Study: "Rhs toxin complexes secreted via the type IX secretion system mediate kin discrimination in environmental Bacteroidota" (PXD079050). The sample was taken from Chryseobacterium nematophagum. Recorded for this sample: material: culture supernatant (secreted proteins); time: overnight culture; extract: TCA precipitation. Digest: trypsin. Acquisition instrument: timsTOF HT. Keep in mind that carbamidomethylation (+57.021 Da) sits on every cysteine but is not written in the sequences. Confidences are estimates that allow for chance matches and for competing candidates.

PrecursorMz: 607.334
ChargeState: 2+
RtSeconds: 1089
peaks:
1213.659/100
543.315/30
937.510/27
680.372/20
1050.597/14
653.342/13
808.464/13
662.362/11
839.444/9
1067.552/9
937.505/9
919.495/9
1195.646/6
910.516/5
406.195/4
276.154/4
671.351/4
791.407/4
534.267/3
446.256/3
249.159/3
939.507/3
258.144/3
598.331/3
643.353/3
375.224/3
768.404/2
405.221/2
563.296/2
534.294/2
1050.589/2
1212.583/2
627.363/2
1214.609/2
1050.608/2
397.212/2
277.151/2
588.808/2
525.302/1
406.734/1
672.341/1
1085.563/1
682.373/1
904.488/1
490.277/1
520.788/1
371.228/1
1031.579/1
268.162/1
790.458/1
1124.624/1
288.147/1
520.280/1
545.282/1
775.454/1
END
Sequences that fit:
* YLEKHPAVEK, probability 0.99
Modified residues: none; Formula: C56H88N14O16; Cleavages seen: 9 of 9; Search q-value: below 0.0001; Precursor neutral mass: 1212.653 Da
Identified fragments:
249.159	a2
258.144	y2-H2O
276.154	y2
277.151	b2
371.228	LEK internal
375.224	y3
405.221	HPAV internal
406.195	b3
446.256	y4
525.302	y5-H2O
534.294	b4
543.315	y5
598.331	parent-H2O++
643.353	a5
653.342	b5-H2O
662.362	y6-H2O
671.351	b5
680.372	y6
768.404	b6
790.458	y7-H2O
808.464	y7
839.444	b7
919.495	y8-H2O
937.510	y8
1050.597	y9
1067.552	b9
1213.659	parent